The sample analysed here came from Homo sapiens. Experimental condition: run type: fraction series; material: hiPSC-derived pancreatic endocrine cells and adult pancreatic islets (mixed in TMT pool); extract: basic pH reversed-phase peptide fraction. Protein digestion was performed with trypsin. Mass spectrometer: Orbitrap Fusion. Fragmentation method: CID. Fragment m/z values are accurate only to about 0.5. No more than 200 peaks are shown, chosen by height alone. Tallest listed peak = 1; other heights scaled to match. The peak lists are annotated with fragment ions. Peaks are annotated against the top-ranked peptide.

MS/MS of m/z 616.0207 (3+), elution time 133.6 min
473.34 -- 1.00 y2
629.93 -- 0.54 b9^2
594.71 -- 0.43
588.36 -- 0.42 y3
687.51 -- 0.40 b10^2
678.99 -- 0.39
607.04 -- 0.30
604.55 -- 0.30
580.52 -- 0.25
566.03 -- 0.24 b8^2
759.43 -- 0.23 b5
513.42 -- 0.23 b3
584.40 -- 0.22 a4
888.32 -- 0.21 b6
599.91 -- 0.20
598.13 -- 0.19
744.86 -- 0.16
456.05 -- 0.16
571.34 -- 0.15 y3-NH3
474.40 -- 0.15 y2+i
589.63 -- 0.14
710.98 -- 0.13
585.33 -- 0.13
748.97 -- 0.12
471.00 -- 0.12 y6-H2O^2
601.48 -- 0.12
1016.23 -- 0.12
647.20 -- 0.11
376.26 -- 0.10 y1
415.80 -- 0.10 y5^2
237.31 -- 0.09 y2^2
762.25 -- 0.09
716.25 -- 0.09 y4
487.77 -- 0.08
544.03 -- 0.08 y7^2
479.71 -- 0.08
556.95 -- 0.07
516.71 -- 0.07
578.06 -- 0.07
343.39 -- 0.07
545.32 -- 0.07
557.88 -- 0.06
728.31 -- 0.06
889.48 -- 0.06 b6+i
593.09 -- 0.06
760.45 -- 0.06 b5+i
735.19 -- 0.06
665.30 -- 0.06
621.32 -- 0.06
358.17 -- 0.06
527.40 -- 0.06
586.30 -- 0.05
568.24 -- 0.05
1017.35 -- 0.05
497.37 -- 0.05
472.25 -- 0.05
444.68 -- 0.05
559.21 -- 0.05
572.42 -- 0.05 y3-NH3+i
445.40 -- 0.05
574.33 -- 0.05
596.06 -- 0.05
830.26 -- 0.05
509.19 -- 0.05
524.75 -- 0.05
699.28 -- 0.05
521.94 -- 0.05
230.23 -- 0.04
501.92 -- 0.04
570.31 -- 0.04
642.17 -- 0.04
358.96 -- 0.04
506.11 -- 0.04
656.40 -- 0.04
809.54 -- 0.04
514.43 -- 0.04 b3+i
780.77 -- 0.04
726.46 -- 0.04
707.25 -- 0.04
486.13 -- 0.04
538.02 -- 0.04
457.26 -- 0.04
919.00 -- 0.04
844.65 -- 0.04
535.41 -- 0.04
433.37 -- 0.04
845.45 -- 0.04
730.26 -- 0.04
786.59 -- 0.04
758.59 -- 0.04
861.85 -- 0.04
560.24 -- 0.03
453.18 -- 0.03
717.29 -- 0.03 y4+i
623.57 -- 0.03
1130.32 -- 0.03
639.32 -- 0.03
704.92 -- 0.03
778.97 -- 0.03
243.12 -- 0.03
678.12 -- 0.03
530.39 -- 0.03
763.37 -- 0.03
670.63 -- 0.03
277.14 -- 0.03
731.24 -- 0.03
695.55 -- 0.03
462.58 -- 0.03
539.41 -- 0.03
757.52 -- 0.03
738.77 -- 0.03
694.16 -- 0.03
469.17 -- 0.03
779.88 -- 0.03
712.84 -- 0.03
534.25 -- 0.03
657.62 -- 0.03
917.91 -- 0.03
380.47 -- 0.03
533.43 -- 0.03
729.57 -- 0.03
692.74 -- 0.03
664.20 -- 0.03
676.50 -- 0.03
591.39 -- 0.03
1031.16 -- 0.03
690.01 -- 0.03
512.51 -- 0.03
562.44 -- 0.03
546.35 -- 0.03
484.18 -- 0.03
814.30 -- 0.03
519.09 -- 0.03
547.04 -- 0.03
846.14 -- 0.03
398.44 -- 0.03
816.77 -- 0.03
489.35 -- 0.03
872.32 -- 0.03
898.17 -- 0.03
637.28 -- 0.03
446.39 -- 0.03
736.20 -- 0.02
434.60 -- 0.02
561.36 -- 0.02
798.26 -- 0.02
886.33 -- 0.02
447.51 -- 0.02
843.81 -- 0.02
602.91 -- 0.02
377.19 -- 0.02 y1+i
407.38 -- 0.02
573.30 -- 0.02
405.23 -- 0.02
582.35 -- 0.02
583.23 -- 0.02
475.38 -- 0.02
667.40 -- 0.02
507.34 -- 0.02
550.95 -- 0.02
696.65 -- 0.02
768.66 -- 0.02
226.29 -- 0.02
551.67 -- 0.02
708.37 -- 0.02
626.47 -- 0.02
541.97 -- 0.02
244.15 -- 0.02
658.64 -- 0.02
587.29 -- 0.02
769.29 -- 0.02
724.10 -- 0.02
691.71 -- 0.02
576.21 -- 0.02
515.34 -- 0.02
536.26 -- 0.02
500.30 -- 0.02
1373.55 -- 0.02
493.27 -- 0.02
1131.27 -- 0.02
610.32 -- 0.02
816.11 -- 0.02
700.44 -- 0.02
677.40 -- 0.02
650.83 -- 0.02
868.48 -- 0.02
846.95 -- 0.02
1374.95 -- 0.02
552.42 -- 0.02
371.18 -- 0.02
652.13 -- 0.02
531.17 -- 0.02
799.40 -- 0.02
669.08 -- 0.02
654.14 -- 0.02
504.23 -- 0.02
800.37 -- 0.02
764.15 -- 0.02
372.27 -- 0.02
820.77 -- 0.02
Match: (tmt)-LLGVFEQNQDPK(tmt)
Chance of being right: 0.99
Could also be: none close
Theoretical neutral mass: 1845.0402 Da
Mass error: +0.0 ppm
Share of listed intensity explained: 35%
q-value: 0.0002
Source protein: Diphosphoinositol polyphosphate phosphohydrolase 3-alpha (NUDT10, Q8NFP7)
Location: 79-90
Protein's organism: Homo sapiens
Observed mass: 1845.040 Da